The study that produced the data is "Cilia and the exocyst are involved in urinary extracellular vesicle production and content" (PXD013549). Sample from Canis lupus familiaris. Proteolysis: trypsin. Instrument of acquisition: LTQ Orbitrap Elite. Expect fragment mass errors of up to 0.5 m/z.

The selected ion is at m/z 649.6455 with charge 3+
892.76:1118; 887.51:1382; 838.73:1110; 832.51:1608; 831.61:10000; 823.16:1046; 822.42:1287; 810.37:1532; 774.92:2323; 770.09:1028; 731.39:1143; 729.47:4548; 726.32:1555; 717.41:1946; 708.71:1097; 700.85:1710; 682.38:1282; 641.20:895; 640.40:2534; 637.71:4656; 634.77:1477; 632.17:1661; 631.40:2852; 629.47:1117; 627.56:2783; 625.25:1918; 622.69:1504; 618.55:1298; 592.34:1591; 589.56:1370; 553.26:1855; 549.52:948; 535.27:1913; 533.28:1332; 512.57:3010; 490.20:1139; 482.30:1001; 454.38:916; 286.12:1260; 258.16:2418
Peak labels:
y4 482.30
y5 +A 553.26
y6 +E 682.38
y7 +Q 810.37
y10++ +HTE 589.56
y12++ +KQ 717.41
y13++ +D 774.92
y14++ +I 831.61
b2 +[Carbamidomethyl]-DI 286.12
b7++ 454.38
y5-H2O 535.27
a2 258.16
Assignment: [Carbamidomethyl]-DIIDKQHTEQEASYGR (leaning, 70%); D[Carbamidomethyl]IIDKQHTEQEASYGR (doubtful, 20%)
From protein: Unconventional myosin-Id (MYO1D, F1PRN2) | Position in protein: 325-340 | Taxon: Canis lupus | Measured neutral mass: 1945.915 Da